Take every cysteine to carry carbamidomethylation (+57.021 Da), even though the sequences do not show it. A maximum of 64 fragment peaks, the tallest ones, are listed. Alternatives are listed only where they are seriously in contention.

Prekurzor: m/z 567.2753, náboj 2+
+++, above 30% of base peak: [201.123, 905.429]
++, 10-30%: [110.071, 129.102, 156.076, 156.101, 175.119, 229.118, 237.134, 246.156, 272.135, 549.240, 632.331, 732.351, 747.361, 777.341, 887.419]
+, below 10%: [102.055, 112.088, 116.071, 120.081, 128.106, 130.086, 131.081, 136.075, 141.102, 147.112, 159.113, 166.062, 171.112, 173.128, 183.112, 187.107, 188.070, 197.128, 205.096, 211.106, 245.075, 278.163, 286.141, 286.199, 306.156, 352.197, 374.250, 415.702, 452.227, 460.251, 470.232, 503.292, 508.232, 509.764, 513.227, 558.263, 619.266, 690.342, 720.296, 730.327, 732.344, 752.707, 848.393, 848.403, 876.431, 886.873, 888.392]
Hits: {"DLGTDEEARK": 0.99}
Modified residues: none
Calculated mass: 1132.5360 Da
Precursor mass error: +0.0 ppm
Matched intensity: 51%
Bond coverage: 8 of 9
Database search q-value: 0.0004
From protein: Aip5 protein (DASC09_038200, A0AAV5QPL0)
Interpreted peaks:
imm E	102.055
imm R-NH3	112.088
y1-H2O	129.102
y1-NH3	130.086
y1	147.112
internal LG	171.112
a2	201.123
b2-H2O	211.106
b2	229.118
internal DE	245.075
b3	286.141
y3	374.250
y7-H2O++	415.702
y4	503.292
y9++	509.764
prec-H2O++	558.263
y5	632.331
y6-NH3	730.327
y6	747.361
y7	848.403
y8-H2O	887.419
y8	905.429

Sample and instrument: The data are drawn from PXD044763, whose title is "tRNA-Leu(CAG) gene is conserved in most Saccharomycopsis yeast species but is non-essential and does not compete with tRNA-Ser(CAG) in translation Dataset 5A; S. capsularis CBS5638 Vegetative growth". The sample was sourced from Saccharomycopsis capsularis. Cells scraped from YPD agar; Preomics iST lysis, LysC/trypsin digestion, with or without iST column fractionation; C18 nanoLC (60 or 180 min gradient) on Q Exactive, data-dependent top-12 HCD. Sample details: strain: CBS5638; material: cells; time: 3 days (vegetative growth); medium: YPD agar. Digestion was done with trypsin. Measured on Q Exactive. Fragments with a clear isotope pattern were recalculated as singly charged ions.